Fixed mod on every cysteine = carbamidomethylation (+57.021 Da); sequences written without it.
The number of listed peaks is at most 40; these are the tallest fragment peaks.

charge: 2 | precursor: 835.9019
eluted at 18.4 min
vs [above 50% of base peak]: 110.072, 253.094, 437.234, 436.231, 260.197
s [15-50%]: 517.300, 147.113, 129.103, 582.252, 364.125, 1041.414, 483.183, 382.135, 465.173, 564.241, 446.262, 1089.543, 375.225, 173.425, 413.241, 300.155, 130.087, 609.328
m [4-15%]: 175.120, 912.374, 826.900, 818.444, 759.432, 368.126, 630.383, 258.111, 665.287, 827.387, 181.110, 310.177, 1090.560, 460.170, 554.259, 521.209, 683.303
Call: HDETVTNDEIAADLK
Certainty: confident
Also possible: n/a
Modifications: none; Monoisotopic mass: 1669.7795 Da; Matched intensity: 76%; Bonds covered: 12 of 14; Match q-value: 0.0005; Neutral mass: 1669.789 Da; Order not fixed by the main ion series: H1-D2, N7-D8
Interpreted peaks:
imm. H	110.07
b2	253.09
y2	260.20
y5	517.30
y1	147.11
y1-H2O	129.10
b5	582.25
b3-H2O	364.13
b9	1041.41
b4	483.18
b3	382.14
b4-H2O	465.17
b5-H2O	564.24
y4	446.26
y10	1089.54
y3	375.23
internal ADL	300.16
y1-NH3	130.09
b8	912.37
precursor-H2O²⁺	826.90
y7	759.43
y6	630.38
internal AAD	258.11
b6-H2O	665.29
precursor-NH3²⁺	827.39
internal TNDE	460.17
a5	554.26
b9²⁺	521.21
b6	683.30

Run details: Sample species: Arabidopsis thaliana. Sample details: strain: T87 cell line; material: cultured cells; genotype: stably expressing 3xFLAG-10xHis-NRPE1 and GFP; extract: anti-FLAG affinity purified Pol V complex; medium: JPL3 medium. Proteins were subjected to digestion with trypsin. Which instrument and fragmentation? Q Exactive and HCD.